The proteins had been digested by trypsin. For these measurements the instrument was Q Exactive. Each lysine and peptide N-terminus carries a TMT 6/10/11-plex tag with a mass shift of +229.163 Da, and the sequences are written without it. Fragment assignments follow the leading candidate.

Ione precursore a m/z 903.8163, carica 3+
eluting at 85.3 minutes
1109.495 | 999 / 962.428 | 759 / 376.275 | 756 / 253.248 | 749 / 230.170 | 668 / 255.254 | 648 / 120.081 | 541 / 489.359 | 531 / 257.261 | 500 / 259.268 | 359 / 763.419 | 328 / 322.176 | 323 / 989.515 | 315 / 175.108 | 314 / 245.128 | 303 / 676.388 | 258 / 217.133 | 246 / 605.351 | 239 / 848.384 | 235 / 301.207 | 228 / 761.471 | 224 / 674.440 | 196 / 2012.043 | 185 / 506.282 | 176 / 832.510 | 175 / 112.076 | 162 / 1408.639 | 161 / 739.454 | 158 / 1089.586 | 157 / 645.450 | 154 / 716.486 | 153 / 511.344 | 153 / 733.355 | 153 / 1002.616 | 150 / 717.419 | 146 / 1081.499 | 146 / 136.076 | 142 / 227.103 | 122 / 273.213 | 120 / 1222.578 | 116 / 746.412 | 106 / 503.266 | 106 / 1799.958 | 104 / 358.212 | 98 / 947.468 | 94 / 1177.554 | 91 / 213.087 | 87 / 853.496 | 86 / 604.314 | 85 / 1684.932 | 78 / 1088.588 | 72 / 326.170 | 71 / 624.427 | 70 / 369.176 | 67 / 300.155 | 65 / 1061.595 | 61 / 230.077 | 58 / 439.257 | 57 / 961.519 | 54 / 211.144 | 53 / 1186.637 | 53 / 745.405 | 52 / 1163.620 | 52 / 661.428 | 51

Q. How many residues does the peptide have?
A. The peptide is 22 residues long.

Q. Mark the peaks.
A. 120.081 = F immonium, 230.170 = whole tag, 300.155 = IAD internal, 376.275 = y1, 489.359 = y2, 503.266 = b3, 604.314 = b4, 674.440 = y4, 733.355 = b5, 761.471 = y5, 832.510 = y6, 848.384 = b6, 962.428 = b7, 1002.616 = y8, 1081.499 = a8, 1109.495 = b8, 1222.578 = b9, 1408.639 = b11

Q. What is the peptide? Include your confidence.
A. SGETEDNFIADLSVGLASGQIK
Confidence: very high
Another precursor seems to contribute: EFVASPEVPFIVDDSEAGVLK/3 at m/z 902.83, with 506.282 = b2, 605.351 = b3, 645.450 = y4, 676.388 = b4, 716.486 = y5, 763.419 = b5, 989.515 = b7, 1088.588 = b8